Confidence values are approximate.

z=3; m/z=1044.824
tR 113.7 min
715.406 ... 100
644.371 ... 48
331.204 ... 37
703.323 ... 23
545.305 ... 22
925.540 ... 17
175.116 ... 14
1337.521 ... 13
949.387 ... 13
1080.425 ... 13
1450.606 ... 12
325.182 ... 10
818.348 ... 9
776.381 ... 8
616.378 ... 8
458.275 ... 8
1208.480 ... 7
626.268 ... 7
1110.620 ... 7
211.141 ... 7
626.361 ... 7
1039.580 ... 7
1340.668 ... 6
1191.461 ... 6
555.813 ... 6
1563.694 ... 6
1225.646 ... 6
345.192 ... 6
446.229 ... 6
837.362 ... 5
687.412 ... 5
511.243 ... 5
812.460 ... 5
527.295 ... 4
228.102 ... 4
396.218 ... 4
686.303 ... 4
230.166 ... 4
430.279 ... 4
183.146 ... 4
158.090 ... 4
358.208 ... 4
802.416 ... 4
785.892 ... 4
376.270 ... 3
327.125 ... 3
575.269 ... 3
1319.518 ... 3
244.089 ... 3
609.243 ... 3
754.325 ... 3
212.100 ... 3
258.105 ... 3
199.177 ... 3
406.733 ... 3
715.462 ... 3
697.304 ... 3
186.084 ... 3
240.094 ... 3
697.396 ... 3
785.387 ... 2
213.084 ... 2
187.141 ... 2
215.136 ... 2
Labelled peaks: y1-NH3 at 158.090, y1 at 175.116, internal PL-CO at 183.146, internal NA at 186.084, internal TL-CO at 187.141, internal PL at 211.141, internal TL at 215.136, tag ion at 230.166, internal EQ-H2O at 240.094, internal DQ at 244.089, internal EQ at 258.105, internal PLN at 325.182, y3 at 331.204, b1 at 345.192, internal APLN at 396.218, a2 at 430.279, y4 at 446.229, b2 at 458.275, internal PLNAD at 511.243, b3-H2O at 527.295, b3 at 545.305, y5 at 575.269, a4 at 616.378, internal PLNADD at 626.268, b4-H2O at 626.361, b4 at 644.371, y6-NH3 at 686.303, a5 at 687.412, b5-H2O at 697.396, y6 at 703.323, b5 at 715.406, b6 at 812.460, y7 at 818.348, b7 at 925.540, y8 at 949.387, b8 at 1039.580, y9 at 1080.425, b9 at 1110.620, y10-NH3 at 1191.461, y10 at 1208.480, b10 at 1225.646, y11-H2O at 1319.518, y11 at 1337.521, b11 at 1340.668, y12 at 1450.606, y13 at 1563.694
Best hit: (tmt)-DISVAPLNADDQTLLEQMMDQEDGVR
Assignment confidence: 0.99
Runners-up: -
PTMs: a TMT 6/10/11-plex tag on the N-terminus
Share of listed intensity explained: 88%
Source protein: Solute carrier family 53 member 1 (Xpr1, Q9Z0U0)
Taxon: Mus musculus
Order not fixed by the main ion series: Q12-T13, G24-V25

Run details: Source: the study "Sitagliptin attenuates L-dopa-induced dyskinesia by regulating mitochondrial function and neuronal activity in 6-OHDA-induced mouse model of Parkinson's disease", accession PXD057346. This one is from Mus musculus. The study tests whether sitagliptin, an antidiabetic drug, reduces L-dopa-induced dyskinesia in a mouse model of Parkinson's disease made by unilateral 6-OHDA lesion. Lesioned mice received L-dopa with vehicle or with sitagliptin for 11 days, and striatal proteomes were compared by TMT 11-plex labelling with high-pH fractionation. Sample details: run type: fraction series; material: striatum; mixed conditions: vehicle + L-dopa and sitagliptin + L-dopa; fraction: fraction 07. The protein sample was treated with trypsin for digestion. Acquisition details: instrument Orbitrap Exploris 240, fragmentation HCD.